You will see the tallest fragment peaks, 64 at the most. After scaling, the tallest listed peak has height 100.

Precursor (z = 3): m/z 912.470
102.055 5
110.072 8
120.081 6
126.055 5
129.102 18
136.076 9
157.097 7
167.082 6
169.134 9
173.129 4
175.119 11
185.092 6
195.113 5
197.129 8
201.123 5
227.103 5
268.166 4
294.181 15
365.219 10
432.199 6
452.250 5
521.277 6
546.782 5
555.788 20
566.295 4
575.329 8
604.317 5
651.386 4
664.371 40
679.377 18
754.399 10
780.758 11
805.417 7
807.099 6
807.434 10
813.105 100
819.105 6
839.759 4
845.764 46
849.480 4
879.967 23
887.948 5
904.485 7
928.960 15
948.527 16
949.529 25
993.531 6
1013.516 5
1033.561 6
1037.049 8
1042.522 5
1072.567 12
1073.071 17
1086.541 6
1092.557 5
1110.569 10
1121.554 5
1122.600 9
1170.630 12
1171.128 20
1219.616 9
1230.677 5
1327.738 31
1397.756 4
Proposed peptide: LSPPVASGGIPHQS[Phospho]PPTKVTEWITR
Probability correct: 99%
Modified residues: phosphorylation on S14
Backbone bonds with an ion: 11 of 24
From protein: Msx2-interacting protein (SPEN, Q96T58)
Location: 2480-2504
Ion assignments:
* 175.119 = y1
* 575.329 = y4
* 805.417 = y6
* 904.485 = y7
* 1230.677 = y10
* 1327.738 = y11
* 664.371 = y11++
* 928.960 = y15++
* 1042.522 = y18++
* 1121.554 = y20++
* 1219.616 = y22++
* 845.764 = y23+++
* 201.123 = b2
* 879.967 = y15-H3PO4++
* 993.531 = y18-H3PO4++
* 1037.049 = y19-H3PO4++
* 1170.630 = y22-H3PO4++
* 173.129 = a2
* 268.166 = internal PVA
* 294.181 = internal PPV
* 365.219 = internal PPVA
* 452.250 = internal PPVAS
* 102.055 = immonium E
* 110.072 = immonium H
* 1171.128 = y22-H3PO4++ isotope

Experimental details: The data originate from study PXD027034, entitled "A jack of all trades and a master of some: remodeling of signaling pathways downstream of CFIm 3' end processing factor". The sample was obtained from Homo sapiens. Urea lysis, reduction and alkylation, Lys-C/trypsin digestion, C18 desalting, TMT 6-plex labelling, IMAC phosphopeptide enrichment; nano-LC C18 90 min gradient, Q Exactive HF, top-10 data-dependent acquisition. Experimental condition: material: cultured cells (cell line). Measurements were performed with Q Exactive HF as the instrument.